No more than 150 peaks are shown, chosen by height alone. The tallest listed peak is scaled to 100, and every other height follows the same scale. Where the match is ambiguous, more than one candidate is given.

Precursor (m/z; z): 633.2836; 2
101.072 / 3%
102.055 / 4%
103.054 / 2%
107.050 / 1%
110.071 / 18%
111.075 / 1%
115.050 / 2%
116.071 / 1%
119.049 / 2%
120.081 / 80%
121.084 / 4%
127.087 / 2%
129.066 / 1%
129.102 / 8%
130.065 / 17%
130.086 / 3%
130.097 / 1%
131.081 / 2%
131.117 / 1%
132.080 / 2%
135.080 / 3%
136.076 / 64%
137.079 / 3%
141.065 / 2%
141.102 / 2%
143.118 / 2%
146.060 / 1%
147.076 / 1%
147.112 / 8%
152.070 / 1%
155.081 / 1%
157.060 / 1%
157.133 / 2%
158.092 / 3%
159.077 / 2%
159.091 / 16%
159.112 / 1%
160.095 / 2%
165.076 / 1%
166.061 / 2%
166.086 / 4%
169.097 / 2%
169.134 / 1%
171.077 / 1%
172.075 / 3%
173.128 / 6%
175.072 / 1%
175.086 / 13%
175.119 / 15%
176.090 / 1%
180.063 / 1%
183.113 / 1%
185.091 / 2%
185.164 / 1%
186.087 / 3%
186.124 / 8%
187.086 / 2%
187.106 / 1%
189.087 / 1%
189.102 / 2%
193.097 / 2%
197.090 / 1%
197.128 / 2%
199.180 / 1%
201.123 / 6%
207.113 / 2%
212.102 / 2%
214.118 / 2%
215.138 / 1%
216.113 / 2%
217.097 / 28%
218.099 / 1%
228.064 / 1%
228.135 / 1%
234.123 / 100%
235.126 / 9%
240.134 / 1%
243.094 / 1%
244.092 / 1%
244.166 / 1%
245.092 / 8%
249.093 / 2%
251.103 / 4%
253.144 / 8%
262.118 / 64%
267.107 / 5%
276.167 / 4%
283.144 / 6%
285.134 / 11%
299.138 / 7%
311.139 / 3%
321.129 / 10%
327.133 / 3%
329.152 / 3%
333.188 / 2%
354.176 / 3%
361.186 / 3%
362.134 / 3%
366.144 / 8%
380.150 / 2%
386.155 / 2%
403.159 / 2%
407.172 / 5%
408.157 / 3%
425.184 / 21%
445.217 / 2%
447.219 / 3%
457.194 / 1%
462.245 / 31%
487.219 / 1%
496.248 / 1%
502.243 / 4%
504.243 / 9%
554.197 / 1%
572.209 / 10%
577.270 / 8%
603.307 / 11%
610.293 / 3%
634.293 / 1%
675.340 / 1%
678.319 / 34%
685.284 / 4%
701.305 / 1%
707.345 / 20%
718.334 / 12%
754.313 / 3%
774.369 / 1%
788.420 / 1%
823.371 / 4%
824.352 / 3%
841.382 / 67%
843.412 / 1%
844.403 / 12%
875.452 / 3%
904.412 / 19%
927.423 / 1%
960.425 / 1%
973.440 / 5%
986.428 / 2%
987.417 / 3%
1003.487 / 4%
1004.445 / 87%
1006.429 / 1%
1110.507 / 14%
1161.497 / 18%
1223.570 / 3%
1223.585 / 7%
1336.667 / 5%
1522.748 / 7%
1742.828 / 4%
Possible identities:
  NFYYTDWTR 0.99
Modified residues: none
Calculated monoisotopic mass: 1264.5513 Da
Mass error: +1.1 ppm
Matched intensity: 58%
Cleavages seen: 7 of 8
Protein match: Nidogen 1a (nid1a, F1RAG3)
Protein positions: 1090-1098
Neutral mass: 1264.553 Da
Fragment assignments:
234.12  a2
1004.45  y7
120.08  imm F
841.38  y6
262.12  b2
136.08  imm Y
678.32  y5
462.25  y3
425.18  b3
159.09  imm W
175.12  y1
235.13  a2 isotope
245.09  b2-NH3
577.27  y4
299.14  int. YY-CO
283.14  int. FY-CO
407.17  b3-H2O
121.08  imm F isotope
823.37  y6-H2O
276.17  y2
311.14  int. FY
137.08  imm Y isotope
158.09  y1-NH3
408.16  b3-NH3
327.13  int. YY
987.42  y7-NH3
824.35  y6-NH3
445.22  y3-NH3
403.16  int. TDW
986.43  y7-H2O
160.10  imm W isotope

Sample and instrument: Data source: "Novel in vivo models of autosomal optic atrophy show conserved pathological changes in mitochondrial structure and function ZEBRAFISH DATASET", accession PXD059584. The sample is from Danio rerio. Sample details: material: larval heads. Protease used: trypsin. The spectra were recorded on Q Exactive. Charge deconvolution was applied to those fragments whose charge was readable.